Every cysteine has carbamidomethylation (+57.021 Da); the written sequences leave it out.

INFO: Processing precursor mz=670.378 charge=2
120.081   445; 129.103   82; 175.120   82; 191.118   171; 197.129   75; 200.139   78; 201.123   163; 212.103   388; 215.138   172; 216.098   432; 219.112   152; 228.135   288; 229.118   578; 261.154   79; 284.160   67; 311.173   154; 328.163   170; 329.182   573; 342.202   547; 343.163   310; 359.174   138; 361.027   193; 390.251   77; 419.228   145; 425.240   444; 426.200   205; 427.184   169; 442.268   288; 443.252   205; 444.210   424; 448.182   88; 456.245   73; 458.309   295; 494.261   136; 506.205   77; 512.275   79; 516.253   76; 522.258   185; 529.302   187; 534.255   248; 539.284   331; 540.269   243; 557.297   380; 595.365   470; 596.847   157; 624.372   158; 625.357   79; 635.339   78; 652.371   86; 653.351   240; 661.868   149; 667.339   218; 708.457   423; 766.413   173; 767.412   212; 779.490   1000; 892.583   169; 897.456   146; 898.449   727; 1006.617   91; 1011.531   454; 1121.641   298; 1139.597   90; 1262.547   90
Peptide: FADNLALHGLLR
Probability: 99%
PTMs: none
Formula: C61H98N18O16
Bonds covered: 9 of 11
Protein's organism: Trichoplusia ni
Order taken from the database: G9-L11
Peak labels: F immonium = 120.08, y1+ = 175.12, a2+ = 191.12, b2+ = 219.11, internal DNL = 343.16, y7++ = 390.25, b4+ = 448.18, y4+ = 458.31, y5+ = 595.37, y11++ = 596.85, precursor-NH3++ = 661.87, y6+ = 708.46, y7+ = 779.49, y8+ = 892.58, y9+ = 1006.62, y10+ = 1121.64

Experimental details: The study covers Spodoptera frugiperda and Trichoplusia ni. Conditions of this sample: strain: High Five; material: cells; extract: tryptic peptides, high pH reversed-phase prefractionated; method: MaxQuant Andromeda peak list, HCD FTMS. The digest was prepared with trypsin. The peak lists were processed by MaxQuant, which moves fragments of known charge to their 1+ m/z.